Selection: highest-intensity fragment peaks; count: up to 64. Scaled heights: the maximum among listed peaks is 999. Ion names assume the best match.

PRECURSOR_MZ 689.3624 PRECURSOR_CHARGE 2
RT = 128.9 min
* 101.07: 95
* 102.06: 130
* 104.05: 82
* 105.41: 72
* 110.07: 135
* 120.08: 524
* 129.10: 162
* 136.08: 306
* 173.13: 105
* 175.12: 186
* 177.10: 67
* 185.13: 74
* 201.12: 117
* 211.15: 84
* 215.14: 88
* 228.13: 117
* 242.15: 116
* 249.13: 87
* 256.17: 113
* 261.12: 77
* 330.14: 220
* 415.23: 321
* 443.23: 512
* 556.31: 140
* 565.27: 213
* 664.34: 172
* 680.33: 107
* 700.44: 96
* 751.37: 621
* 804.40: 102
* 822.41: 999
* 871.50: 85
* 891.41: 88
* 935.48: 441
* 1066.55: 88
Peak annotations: y1 +R 175.12, y4 +ENF 565.27, y5 +V 664.34, y6 +S 751.37, y7 +A 822.41, y8 +L 935.48, b3 +[Gln->pyro-Glu]-QAF 330.14, b4 +L 443.23, b5 +L 556.31, y7-H2O 804.40, a4 415.23, LA internal 185.13, Imm-Q 101.07, Imm-E 102.06, Imm-F 120.08
Shortlist:
- [Gln->pyro-Glu]-QAFLLASVENFR - 99%
PTMs: cyclisation to pyroglutamate on the N-terminus | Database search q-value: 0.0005 | Neutral mass: 1376.710 Da

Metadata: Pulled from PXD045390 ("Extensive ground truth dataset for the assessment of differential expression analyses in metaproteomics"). Proteins were subjected to digestion with trypsin. MS2 spectra: HCD, acquired on Orbitrap Exploris 480.